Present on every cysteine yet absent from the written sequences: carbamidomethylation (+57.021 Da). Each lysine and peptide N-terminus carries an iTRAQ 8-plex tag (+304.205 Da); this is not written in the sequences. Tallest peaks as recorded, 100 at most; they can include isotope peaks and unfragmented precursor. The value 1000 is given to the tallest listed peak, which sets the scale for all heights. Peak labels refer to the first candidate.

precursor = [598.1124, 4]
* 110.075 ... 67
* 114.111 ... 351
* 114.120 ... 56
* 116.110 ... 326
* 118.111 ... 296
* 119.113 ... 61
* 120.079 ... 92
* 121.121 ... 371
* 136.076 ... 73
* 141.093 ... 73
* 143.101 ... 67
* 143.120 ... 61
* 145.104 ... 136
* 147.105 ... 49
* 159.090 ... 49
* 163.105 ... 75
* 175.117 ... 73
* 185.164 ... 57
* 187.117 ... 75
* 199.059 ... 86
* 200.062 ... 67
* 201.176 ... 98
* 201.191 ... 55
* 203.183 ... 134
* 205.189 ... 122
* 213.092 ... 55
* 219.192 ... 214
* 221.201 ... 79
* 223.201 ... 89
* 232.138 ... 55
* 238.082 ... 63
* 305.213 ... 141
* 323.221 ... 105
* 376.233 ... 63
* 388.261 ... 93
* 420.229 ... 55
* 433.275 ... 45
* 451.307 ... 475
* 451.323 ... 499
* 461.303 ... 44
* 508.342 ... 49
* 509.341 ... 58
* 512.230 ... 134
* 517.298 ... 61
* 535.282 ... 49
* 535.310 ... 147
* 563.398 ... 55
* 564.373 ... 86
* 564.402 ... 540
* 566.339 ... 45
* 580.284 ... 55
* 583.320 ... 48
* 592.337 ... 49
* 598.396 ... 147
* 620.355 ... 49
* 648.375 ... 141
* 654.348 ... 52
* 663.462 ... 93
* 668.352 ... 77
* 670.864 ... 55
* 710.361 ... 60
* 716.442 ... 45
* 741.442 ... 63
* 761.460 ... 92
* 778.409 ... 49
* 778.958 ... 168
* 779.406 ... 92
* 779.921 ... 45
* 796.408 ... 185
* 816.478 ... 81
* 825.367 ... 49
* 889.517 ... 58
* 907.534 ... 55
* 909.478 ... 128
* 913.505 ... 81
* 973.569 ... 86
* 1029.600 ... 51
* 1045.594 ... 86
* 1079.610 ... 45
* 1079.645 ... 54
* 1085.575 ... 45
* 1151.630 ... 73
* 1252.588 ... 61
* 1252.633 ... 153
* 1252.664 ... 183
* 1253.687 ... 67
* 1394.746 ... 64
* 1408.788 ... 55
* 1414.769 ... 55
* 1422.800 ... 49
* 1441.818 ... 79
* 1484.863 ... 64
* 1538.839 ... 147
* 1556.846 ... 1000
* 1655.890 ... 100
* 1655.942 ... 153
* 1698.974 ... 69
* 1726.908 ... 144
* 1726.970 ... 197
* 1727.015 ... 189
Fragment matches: 451.323 y1 +K, 564.402 y2 +L, 663.462 y3 +V, 535.310 b2 +TE, 648.375 b3 +L, 761.460 b4 +L, 889.517 b5 +Q, 1441.818 b10, 1556.846 b11 +D, 1655.942 b12 +V, 1726.970 b13 +A, 913.505 b14 2+ +V, 517.298 b2-H2O, 1538.839 b11-H2O, 512.230 PGIED internal, 305.213 intact tag, 114.111 reporter, 114.120 reporter, 116.110 reporter, 118.111 reporter, 119.113 reporter, 121.121 reporter
Assignment: TELLQRPGIEDVAVLK (near certain)
Elemental formula: C93[13C]14H185N27[15N]2O31
Theoretical neutral mass: 2388.4202 Da
Precursor error: +0.1 ppm
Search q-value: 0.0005
Protein match: Early endosome antigen 1 (EEA1, A0ABI7XHW7)
Protein's organism: Felis catus
Measured neutral mass: 2388.420 Da

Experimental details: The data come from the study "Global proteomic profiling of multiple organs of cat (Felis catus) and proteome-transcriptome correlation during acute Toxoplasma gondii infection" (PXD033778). Organism of origin: Felis catus. Sample conditions: time: 7 days post-infection. The protease here was trypsin. The mass spectrometer used for acquisition was TripleTOF 5600.